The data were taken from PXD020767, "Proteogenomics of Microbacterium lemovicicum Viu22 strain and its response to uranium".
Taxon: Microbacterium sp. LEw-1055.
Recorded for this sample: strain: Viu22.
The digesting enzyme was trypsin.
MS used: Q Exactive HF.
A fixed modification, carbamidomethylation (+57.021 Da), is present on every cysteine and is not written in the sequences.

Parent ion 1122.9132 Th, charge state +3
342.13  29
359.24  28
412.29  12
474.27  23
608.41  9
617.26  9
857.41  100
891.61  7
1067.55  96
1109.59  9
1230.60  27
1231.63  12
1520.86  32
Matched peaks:
mz,ion
359.24,y3 +AIR
474.27,y4 +D
857.41,y8
1067.55,y10 +PI
1230.60,y11 +Y
412.29,b4
608.41,b6 +PV
891.61,b9 +IGI
1520.86,b15
342.13,PDE internal
617.26,PDEFQ internal
Putative IDs:
#1 KLGIPVIGILDTNADPDEFQYPIPGNDDAIR	probable
Elemental formula: C151H236N38O49 | Monoisotopic mass: 3365.7143 Da | Matched intensity: 95% | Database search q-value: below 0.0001 | Source protein: Small ribosomal subunit protein uS2 (rpsB, A0A147EVH8) | Location: 179-209 | Neutral mass: 3365.718 Da